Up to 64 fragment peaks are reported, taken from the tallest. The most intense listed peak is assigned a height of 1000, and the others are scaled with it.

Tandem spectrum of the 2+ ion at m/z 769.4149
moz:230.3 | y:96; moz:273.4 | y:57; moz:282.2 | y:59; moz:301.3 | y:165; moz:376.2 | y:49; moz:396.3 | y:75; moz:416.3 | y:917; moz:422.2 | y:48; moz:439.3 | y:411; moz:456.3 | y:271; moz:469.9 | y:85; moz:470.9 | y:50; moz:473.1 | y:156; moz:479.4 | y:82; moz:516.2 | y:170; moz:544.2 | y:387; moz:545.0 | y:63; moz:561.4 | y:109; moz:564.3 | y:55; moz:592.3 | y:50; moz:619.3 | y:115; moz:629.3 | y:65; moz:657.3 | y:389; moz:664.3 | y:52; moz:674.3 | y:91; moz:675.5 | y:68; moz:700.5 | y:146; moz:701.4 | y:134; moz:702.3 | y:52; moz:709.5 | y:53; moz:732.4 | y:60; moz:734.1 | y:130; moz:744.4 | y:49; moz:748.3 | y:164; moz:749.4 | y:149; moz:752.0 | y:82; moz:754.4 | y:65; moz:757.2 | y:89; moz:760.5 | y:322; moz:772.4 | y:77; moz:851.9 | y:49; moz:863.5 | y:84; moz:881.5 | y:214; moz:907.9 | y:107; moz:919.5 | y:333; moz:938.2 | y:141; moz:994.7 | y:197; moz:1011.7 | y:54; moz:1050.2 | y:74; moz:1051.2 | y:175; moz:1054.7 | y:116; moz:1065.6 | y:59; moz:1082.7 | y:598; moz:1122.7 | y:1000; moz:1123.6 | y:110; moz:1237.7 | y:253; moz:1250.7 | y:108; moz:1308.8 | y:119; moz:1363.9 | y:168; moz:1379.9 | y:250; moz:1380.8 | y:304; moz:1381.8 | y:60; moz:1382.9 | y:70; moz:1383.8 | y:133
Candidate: [TMT6plex]-ADGALDFYPAIR [99%]
Molecular formula: C68[13C]4H109N16[15N]O20
Theoretical neutral mass: 1536.8139 Da
Precursor mass error: +0.9 ppm
Explained intensity: 63%
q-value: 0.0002
Residues the ladder does not order: P9-A10
Annotation: y10 1122.7; b2 416.3; b8 1082.7; y4-NH3 439.3; b5 657.3; b4 544.2; b7 919.5; precursor-H2O++ 760.5; y4 456.3; y11 1237.7; y7 881.5; y8 994.7; b11 1363.9; b1 301.3; b3 473.1; a8 1054.7; y5 619.3; y10 iso1 1123.6; b10 1250.7; y7-H2O 863.5; b6 772.4; b6-H2O 754.4; a5 629.3; y9 1065.6; a1 273.4

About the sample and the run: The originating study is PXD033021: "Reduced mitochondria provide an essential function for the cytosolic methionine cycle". Taxon: Paratrimastix pyriformis. Conditions of this sample: material: cells; tmt channels: differential centrifugation subcellular fractions (LOPIT). Proteins were digested with trypsin. Run on Orbitrap Fusion, fragmented with CID. Fragment masses are of low resolution, good to about 0.5 m/z.